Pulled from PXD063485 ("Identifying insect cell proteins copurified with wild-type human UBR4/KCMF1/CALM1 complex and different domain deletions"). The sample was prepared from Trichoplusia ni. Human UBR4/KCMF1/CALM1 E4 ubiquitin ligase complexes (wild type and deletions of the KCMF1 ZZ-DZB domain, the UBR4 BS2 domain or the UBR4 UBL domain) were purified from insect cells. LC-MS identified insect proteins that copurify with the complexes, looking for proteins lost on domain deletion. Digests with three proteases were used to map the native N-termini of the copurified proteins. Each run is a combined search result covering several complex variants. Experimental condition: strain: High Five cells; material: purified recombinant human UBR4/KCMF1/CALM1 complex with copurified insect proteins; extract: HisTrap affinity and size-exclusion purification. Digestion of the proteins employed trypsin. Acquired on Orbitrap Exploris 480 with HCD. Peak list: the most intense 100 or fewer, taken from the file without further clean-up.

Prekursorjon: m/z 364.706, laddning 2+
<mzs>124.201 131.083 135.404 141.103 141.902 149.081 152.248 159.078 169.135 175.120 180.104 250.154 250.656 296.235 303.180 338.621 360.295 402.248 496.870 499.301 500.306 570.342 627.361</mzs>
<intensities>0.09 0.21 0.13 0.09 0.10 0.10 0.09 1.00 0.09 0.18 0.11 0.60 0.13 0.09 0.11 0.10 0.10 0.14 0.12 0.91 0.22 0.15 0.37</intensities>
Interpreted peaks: 175.12: y1+ +R, 303.18: y2+ +Q, 402.25: y3+ +V, 499.30: y4+ +P, 250.15: y4++, 570.34: y5+ +A, 627.36: y6+ +G, 159.08: b2+ +TG, 131.08: a2+, 250.66: y4++ isotope, 500.31: y4+ isotope
ID: TGAPVQR
Assignment confidence: high, 99%
Calculated mass: 727.3977 Da
Explained intensity: 77%
Bonds covered: 6 of 6
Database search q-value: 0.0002